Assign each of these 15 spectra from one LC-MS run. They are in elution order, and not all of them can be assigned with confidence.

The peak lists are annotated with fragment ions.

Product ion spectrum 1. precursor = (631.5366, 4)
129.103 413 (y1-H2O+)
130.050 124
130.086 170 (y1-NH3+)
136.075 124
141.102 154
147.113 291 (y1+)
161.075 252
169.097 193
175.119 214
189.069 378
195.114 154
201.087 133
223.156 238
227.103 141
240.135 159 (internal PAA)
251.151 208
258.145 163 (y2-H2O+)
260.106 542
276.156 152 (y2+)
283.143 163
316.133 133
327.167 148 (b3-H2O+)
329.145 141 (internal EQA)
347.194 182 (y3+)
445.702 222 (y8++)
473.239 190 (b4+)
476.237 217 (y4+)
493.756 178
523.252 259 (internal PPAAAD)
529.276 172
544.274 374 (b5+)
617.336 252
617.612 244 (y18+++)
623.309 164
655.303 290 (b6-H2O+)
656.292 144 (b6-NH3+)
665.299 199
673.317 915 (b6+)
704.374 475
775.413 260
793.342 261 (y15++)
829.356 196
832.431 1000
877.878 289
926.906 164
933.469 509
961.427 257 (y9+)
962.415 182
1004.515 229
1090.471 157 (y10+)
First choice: KSEQAEPPAAADTHEAGDQNEAEK (prob. 0.90)
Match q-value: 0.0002
Peptide ends: one end was not made by the enzyme
Stretches of unproven order: K1-Q4, P7-A9, A10-H14, G17-N20

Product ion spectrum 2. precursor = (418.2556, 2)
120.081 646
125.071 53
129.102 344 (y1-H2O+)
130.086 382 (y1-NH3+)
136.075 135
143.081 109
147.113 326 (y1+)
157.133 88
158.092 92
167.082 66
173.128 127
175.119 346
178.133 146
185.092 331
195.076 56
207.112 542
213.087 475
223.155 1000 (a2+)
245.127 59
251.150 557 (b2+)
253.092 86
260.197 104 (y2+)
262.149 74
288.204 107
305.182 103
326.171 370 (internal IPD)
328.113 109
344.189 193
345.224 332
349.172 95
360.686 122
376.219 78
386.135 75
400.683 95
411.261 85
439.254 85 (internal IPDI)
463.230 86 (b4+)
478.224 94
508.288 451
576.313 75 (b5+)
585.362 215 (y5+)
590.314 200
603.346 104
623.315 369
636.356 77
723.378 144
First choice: HIPDIIK (prob. 0.85)
Stretches of unproven order: H1-I2, P3-D4

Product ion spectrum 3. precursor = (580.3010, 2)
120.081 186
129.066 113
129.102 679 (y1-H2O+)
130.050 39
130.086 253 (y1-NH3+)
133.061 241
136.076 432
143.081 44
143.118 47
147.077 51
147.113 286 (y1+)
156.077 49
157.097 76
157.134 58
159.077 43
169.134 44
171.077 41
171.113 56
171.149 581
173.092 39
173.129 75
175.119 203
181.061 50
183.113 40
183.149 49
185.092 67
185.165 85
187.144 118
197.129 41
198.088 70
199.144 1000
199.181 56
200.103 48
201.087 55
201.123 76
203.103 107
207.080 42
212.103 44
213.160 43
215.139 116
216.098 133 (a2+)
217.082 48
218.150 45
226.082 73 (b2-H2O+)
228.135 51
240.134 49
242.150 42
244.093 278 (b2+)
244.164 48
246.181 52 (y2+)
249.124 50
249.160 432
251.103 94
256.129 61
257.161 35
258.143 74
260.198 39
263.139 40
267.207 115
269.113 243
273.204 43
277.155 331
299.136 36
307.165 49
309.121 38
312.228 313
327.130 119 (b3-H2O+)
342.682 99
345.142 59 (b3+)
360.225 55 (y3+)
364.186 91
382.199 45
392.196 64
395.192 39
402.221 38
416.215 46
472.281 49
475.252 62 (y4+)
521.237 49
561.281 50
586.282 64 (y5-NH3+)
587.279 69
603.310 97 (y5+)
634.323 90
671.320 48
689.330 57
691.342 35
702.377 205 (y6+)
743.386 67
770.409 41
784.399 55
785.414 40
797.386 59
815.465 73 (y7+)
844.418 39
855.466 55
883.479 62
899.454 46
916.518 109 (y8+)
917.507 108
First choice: N(deam)QTLVQDNVK (prob. 0.80); NQ(deam)TLVQDNVK (prob. 0.15)

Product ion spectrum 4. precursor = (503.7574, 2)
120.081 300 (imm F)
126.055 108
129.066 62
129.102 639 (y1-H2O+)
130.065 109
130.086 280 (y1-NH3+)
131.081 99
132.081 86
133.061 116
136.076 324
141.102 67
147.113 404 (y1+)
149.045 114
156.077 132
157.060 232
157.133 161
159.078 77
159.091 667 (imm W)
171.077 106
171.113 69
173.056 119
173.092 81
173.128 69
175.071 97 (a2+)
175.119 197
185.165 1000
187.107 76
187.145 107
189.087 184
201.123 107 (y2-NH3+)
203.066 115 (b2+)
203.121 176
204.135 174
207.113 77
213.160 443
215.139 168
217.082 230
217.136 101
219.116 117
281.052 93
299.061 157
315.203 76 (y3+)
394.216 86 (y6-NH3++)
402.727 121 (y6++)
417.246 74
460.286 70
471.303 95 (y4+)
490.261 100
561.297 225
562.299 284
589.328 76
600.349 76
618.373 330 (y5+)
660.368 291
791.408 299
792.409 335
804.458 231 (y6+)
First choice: SDWFRPAK (prob. 0.99)
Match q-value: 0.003
Peptide ends: one end was not made by the enzyme
Stretches of unproven order: S1-D2, P6-A7

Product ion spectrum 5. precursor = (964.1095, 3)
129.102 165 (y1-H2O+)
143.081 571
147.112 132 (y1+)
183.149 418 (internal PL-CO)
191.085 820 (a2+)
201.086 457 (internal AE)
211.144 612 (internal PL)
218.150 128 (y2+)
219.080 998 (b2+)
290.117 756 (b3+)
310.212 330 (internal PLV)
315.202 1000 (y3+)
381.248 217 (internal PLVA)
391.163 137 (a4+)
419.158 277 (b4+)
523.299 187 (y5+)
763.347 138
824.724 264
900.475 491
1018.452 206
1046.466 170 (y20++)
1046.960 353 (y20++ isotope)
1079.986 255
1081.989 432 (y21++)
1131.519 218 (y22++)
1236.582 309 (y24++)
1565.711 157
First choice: SMAEPLVAGPDEKGETSAESEHDAHPAK (prob. 0.90)
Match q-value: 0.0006
Peptide ends: one end was not made by the enzyme
Stretches of unproven order: S1-M2, P5-L6, G9-D23, A24-H25

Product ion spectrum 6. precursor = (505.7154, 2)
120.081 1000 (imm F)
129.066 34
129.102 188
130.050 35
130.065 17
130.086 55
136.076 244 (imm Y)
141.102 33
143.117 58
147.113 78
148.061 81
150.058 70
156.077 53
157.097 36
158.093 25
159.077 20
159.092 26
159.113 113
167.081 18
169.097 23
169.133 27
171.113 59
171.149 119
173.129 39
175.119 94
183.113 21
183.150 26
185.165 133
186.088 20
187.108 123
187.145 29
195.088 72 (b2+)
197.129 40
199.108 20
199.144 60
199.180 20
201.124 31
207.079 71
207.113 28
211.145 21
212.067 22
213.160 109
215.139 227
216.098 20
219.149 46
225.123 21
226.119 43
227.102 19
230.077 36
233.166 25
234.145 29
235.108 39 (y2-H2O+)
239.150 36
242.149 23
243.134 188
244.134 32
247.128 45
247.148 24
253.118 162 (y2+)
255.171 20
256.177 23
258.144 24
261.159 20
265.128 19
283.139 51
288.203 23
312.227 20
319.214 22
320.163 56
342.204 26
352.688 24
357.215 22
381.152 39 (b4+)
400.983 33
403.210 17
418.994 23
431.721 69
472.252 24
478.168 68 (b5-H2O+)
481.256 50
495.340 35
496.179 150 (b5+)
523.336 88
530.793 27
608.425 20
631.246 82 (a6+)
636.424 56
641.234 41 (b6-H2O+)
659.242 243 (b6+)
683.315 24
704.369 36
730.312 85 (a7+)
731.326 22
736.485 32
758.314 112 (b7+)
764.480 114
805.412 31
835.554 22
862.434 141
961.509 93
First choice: HGGEDYVFS (prob. 0.98)
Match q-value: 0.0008
Peptide ends: one end was not made by the enzyme
Stretches of unproven order: H1-G2, G3-E4, F8-S9

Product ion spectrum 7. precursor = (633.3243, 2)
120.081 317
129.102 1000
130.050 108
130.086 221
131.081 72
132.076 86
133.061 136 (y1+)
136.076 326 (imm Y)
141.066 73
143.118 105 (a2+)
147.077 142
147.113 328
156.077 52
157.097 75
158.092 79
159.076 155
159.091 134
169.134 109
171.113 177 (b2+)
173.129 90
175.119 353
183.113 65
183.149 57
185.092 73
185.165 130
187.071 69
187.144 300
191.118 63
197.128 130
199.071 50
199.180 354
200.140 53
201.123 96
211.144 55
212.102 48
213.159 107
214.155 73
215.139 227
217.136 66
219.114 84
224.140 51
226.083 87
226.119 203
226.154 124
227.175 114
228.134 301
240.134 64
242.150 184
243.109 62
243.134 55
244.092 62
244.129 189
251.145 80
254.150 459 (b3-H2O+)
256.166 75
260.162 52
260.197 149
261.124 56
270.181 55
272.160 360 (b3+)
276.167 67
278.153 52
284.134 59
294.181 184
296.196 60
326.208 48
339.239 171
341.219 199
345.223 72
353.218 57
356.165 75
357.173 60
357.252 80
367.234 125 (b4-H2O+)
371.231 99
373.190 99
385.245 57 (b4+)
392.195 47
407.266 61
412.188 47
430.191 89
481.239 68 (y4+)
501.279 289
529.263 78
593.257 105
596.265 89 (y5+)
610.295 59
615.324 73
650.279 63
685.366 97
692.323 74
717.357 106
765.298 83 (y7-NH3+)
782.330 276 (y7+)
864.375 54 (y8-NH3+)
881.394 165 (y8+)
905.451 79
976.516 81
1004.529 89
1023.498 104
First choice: IGTLVGEDKYGN (prob. 0.99)
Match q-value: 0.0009
Peptide ends: one end was not made by the enzyme
Stretches of unproven order: I1-G2, G6-E7, K9-G11

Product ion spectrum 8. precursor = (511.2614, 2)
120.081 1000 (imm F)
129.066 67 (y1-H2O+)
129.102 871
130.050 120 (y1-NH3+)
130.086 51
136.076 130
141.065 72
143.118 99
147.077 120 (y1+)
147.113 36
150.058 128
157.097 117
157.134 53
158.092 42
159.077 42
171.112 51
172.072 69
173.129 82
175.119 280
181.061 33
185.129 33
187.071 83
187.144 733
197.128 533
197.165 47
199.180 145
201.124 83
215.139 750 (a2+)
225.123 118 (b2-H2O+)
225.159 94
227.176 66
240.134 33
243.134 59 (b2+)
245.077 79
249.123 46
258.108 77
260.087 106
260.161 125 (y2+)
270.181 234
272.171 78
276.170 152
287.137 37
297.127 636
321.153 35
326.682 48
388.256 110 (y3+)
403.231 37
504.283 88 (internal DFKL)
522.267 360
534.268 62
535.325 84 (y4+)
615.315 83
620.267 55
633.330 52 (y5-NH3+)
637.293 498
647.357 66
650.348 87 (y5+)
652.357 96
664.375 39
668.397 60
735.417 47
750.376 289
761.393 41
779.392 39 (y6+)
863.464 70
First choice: ELEDFKLQ (prob. 0.85)
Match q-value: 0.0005
Peptide ends: one end was not made by the enzyme
Stretches of unproven order: E1-L2

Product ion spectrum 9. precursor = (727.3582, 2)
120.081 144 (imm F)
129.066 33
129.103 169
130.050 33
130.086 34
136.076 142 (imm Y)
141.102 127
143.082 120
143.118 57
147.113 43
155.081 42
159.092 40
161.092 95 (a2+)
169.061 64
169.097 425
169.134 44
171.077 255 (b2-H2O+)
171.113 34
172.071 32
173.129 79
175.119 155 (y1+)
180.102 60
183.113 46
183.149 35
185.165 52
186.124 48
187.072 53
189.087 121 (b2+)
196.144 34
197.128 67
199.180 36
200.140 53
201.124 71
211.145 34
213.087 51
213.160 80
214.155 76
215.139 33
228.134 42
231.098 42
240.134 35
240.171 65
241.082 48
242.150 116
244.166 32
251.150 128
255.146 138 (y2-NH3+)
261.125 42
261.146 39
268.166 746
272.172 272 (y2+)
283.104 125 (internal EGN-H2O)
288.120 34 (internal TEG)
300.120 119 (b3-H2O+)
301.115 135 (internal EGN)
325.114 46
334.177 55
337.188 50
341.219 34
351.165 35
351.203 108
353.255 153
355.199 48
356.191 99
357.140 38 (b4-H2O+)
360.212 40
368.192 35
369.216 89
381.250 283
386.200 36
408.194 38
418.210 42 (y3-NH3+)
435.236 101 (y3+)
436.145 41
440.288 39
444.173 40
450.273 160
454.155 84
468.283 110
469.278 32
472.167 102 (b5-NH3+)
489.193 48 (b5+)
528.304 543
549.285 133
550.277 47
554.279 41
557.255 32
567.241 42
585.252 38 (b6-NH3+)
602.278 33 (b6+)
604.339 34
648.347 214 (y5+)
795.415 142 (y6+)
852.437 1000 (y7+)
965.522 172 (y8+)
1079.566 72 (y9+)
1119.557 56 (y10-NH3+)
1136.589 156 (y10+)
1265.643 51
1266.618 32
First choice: STEGNIGFVNYPR (prob. 0.99)
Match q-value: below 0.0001
Peptide ends: one end was not made by the enzyme
Stretches of unproven order: S1-T2, V9-N10

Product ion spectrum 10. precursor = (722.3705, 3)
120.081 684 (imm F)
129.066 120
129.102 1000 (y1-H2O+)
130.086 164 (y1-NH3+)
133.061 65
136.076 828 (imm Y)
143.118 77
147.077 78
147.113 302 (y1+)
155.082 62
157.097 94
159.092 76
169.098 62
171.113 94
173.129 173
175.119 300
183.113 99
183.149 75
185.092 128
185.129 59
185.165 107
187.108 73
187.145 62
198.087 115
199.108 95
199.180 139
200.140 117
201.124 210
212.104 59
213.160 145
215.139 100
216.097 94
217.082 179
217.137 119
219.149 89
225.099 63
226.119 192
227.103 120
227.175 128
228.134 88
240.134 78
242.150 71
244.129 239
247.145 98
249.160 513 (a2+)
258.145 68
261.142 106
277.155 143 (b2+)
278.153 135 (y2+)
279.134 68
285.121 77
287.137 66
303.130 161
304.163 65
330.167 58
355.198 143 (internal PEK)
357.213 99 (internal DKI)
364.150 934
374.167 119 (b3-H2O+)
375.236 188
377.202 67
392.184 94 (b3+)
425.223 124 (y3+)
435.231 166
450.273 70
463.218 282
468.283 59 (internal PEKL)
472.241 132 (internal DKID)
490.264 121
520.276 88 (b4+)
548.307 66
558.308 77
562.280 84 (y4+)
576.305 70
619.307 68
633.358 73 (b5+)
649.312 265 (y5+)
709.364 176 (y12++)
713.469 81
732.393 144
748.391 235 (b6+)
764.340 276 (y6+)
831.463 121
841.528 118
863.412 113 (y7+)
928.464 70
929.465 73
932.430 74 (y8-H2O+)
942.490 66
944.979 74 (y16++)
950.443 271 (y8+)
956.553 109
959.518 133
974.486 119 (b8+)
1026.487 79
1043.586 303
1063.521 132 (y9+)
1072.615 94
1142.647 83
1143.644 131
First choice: LYDKIDPEKLSVN(deam)SHFMK (prob. 0.99)
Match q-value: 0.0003
Stretches of unproven order: L1-Y2, P7-E8

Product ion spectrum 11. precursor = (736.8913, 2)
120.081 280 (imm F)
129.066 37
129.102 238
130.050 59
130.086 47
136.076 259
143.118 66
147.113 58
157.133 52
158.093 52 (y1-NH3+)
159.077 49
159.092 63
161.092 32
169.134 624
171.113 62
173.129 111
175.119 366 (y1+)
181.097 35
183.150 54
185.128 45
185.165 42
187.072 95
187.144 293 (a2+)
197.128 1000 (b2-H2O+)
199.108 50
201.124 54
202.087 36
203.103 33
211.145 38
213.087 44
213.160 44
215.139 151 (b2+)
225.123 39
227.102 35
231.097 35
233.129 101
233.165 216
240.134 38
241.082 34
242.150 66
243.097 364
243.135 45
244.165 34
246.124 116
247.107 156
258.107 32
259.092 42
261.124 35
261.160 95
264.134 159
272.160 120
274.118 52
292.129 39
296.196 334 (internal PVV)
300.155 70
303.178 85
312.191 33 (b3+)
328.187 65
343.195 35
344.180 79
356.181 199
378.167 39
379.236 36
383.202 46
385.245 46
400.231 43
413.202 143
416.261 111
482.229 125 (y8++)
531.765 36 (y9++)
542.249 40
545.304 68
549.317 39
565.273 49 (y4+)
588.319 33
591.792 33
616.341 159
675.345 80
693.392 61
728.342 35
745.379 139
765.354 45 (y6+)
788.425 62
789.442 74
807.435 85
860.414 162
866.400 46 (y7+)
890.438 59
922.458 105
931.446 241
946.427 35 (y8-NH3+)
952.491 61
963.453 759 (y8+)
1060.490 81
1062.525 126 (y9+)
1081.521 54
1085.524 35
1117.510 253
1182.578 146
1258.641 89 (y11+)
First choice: TIPVVPTAEFQDR (prob. 0.99)
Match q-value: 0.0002
Peptide ends: one end was not made by the enzyme
Stretches of unproven order: T1-I2, A8-E9, F10-D12

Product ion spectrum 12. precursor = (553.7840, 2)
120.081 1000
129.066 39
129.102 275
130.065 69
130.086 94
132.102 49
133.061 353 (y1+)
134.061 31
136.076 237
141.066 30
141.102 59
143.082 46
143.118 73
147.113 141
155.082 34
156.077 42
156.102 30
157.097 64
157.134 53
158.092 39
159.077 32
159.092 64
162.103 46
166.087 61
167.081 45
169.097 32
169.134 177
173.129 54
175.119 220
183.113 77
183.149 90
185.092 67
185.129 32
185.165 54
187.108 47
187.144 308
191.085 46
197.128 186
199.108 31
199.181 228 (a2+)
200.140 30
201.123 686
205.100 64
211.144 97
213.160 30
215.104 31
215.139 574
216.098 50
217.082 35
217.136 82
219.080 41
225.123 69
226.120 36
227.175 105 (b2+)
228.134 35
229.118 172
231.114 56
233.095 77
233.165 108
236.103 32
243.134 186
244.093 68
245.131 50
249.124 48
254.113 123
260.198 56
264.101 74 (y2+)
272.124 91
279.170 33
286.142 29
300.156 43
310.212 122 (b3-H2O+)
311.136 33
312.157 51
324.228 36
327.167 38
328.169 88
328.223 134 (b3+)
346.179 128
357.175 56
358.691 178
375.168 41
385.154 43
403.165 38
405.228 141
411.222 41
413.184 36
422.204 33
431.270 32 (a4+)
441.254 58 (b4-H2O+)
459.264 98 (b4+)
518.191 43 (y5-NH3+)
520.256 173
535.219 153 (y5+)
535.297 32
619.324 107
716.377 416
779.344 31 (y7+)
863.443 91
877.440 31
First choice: IITMLPSSMN (prob. 0.85)
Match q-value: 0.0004
Peptide ends: one end was not made by the enzyme
Stretches of unproven order: P6-S8

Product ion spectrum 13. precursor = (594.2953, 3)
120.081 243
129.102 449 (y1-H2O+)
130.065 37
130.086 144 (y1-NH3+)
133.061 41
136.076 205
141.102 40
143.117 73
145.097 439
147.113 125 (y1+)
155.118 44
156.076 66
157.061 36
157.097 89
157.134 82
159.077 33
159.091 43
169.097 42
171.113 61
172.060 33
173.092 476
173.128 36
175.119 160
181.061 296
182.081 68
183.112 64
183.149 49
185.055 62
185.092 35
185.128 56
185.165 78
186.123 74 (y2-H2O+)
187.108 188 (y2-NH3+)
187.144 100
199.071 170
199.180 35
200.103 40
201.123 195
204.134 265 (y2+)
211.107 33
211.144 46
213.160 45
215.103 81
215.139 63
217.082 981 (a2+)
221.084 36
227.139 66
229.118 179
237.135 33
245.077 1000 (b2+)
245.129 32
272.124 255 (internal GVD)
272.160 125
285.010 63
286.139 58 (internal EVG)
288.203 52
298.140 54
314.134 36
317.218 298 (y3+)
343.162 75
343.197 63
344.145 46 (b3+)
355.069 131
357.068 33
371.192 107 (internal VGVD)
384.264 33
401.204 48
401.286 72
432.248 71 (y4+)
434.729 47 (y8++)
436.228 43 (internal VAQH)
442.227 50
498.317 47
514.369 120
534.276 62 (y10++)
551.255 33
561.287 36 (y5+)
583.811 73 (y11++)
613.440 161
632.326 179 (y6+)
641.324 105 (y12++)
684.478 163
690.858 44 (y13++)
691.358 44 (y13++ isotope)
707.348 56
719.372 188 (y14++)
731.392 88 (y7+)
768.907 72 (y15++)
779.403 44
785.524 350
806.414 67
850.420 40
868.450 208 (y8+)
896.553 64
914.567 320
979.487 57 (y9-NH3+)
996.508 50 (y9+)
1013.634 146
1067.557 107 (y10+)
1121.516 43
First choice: DEVGVDVAQHVAEDLGK (prob. 0.99)
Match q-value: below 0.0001
Peptide ends: one end was not made by the enzyme
Stretches of unproven order: D1-E2

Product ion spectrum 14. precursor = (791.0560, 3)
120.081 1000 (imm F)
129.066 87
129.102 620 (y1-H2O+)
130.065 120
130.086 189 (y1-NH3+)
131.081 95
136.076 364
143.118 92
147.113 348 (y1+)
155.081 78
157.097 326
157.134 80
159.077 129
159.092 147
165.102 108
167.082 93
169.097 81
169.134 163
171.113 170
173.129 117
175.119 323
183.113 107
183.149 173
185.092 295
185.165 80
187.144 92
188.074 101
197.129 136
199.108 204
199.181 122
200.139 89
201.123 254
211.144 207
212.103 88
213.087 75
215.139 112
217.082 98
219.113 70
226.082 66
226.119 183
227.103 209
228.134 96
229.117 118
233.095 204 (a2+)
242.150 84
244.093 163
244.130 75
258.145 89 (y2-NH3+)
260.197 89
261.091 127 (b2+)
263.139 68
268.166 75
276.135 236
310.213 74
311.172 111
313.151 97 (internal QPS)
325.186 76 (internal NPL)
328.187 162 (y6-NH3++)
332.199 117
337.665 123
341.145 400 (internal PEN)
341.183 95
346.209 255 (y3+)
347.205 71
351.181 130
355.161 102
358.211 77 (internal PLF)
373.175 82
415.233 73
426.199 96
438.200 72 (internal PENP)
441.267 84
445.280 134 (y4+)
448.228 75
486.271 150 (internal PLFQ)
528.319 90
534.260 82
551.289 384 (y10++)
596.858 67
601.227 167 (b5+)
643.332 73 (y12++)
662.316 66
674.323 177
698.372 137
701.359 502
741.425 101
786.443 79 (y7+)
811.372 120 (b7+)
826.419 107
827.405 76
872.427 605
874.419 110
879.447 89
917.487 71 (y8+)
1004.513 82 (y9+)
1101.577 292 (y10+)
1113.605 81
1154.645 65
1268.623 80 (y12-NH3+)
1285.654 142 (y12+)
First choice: MEPENPLFQPSPSMNNLVAQK (prob. 0.99)
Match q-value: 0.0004
Peptide ends: one end was not made by the enzyme
Stretches of unproven order: M1-E2, P3-N5, P6-L7, F8-Q9, P10-S11, N15-L17, A19-Q20

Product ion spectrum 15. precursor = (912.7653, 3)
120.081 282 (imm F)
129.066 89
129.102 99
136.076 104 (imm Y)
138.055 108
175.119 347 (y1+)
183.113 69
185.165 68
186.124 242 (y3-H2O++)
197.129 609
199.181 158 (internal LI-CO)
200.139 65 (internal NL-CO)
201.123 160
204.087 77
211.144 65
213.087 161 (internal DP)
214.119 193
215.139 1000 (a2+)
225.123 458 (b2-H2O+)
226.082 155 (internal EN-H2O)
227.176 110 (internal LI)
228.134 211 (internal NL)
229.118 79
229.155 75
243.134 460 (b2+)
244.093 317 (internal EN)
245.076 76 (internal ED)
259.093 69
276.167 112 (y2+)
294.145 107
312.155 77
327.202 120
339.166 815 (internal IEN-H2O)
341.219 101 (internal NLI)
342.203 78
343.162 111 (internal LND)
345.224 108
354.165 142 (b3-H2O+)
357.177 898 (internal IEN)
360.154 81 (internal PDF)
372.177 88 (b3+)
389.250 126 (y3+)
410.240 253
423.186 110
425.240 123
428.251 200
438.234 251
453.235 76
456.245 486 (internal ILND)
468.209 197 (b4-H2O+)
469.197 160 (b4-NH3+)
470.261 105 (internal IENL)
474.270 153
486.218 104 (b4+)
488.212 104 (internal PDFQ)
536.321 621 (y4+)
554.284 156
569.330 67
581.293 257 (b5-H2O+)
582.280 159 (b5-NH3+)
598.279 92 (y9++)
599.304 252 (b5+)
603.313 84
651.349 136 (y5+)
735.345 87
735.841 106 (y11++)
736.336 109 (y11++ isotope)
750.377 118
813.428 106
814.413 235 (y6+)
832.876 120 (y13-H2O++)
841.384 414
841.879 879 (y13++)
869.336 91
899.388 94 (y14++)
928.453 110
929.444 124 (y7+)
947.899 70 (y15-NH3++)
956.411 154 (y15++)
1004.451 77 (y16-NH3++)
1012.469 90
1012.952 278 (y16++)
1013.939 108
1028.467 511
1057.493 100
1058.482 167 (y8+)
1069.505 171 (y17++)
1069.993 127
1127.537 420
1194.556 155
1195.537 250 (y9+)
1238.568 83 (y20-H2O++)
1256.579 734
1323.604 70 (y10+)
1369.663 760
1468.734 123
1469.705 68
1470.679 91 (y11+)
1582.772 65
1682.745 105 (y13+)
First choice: EIENLILNDPDFQHEDYN(deam)FLTR (prob. 0.99)
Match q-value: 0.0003
Stretches of unproven order: E1-I2, P10-D11

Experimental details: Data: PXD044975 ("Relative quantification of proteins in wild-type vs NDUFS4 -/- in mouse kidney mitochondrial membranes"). organism=Mus musculus. Kidney mitochondrial membranes (20 µg) digested with trypsin in 0.5% deoxycholate for 48 h; deoxycholate removed by ethyl acetate extraction; nano C18 reverse-phase LC, 84 min gradient; Q Exactive Plus, HCD top-10 DDA, label-free. Experimental condition: material: kidney mitochondrial membranes; genotype: wild type; health: healthy; time: age 4-5 weeks. The sample was digested using trypsin. Fragmentation was carried out by HCD.